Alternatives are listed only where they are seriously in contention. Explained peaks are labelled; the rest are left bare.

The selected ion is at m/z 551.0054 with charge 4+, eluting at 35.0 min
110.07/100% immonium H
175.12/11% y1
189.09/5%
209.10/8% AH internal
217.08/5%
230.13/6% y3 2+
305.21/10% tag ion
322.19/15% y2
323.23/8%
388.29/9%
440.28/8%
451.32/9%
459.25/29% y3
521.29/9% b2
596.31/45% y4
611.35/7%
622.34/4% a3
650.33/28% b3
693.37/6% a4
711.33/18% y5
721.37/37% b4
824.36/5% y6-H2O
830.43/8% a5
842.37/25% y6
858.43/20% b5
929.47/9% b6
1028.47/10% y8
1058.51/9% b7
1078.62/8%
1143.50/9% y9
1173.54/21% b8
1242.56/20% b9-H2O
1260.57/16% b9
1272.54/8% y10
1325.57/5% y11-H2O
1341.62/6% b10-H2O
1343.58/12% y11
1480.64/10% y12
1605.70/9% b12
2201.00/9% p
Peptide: (tmtpro)-SEEAHAEDSVMDHHFR
Match confidence: 0.99
Mods: a TMTpro tag on the N-terminus
Elemental formula: C86[13C]7H138N26[15N]2O32S
Matched intensity: 90%
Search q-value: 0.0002
Source protein: SERPINE1 mRNA-binding protein 1 (Serbp1, Q6AXS5)
Residues: 329-344
Protein's organism: Rattus norvegicus
Precursor neutral mass: 2199.992 Da

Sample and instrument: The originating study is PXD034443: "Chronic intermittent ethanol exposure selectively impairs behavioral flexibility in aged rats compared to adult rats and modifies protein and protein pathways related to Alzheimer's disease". The sample was prepared from Rattus norvegicus. Conditions of this sample: material: hippocampus; time: young adult (8 weeks old at start); tmt mix: ethanol gavage and water gavage rats; fraction: 3. The protease used was trypsin. Data were collected on Q Exactive HF.